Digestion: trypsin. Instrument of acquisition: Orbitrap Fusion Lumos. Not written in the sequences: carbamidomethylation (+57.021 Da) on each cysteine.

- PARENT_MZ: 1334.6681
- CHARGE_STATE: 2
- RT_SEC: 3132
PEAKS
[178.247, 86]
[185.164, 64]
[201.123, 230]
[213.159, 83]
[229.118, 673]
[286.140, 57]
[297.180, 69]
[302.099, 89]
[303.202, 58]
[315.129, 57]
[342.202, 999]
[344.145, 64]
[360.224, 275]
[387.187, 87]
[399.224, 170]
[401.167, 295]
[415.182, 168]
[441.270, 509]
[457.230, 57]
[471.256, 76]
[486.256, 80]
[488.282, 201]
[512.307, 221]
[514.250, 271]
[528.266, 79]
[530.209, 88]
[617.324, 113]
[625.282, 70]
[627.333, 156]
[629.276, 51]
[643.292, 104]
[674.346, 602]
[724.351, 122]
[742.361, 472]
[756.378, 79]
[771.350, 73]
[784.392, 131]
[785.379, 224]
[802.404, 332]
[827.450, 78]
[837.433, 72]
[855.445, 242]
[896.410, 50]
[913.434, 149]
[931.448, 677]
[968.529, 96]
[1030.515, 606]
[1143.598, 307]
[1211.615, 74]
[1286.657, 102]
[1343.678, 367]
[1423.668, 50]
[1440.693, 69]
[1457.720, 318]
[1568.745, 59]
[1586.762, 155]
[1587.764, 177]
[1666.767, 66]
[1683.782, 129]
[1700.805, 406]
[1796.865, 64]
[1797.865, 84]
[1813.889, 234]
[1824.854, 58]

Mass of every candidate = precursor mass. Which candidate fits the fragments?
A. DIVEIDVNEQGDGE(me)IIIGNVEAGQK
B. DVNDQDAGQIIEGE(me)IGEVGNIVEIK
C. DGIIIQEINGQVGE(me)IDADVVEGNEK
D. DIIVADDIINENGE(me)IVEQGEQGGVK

Answer: D
Matched b and y ions by option: 3 for A, 0 for B, 3 for C and 24 for D.

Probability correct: 0.90
Interpreted peaks: int IV-CO at 185.164, a2 at 201.123, int IV at 213.159, b2 at 229.118, int VAD at 286.140, int ADD at 302.099, y3 at 303.202, int NGE(me) at 315.129, b3 at 342.202, int DDI at 344.145, y4 at 360.224, int IVAD at 399.224, int VADD at 401.167, int ADDI at 415.182, b4 at 441.270, int DDII at 457.230, y5-NH3 at 471.256, y5 at 488.282, b5 at 512.307, y6 at 617.324, b6 at 627.333, y7 at 674.346, b7-H2O at 724.351, b7 at 742.361, y8-H2O at 784.392, y8-NH3 at 785.379, y8 at 802.404, a8 at 827.450, b8-H2O at 837.433, b8 at 855.445, y9-H2O at 913.434, y9 at 931.448, b9 at 968.529, y10 at 1030.515, y11 at 1143.598, b11 at 1211.615, y12 at 1286.657, y13 at 1343.678, y14-NH3 at 1440.693, y14 at 1457.720, y15-H2O at 1568.745, y15 at 1586.762, y15 13C at 1587.764, y16-NH3 at 1683.782, y16 at 1700.805, y17-NH3 at 1796.865, y17-NH3 13C at 1797.865, y17 at 1813.889